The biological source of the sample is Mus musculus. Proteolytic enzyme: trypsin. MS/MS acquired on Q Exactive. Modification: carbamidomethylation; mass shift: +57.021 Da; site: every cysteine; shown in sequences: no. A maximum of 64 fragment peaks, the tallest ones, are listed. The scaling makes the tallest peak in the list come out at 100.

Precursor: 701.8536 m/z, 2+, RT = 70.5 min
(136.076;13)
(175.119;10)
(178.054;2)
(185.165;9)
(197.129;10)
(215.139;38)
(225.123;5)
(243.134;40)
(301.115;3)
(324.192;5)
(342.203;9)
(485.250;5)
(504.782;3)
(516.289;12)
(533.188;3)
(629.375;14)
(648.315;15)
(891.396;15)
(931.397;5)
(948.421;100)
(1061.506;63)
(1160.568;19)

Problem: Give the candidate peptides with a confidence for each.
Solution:
#1 ELVIGNEYYFR 0.99

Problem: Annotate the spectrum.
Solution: 136.076 is imm(Y); 175.119 is y1; 215.139 is a2; 225.123 is b2-H2O; 243.134 is b2; 301.115 is int(GNE); 324.192 is b3-H2O; 342.203 is b3; 485.250 is y3; 648.315 is y4; 891.396 is y6; 931.397 is y7-NH3; 948.421 is y7; 1061.506 is y8; 1160.568 is y9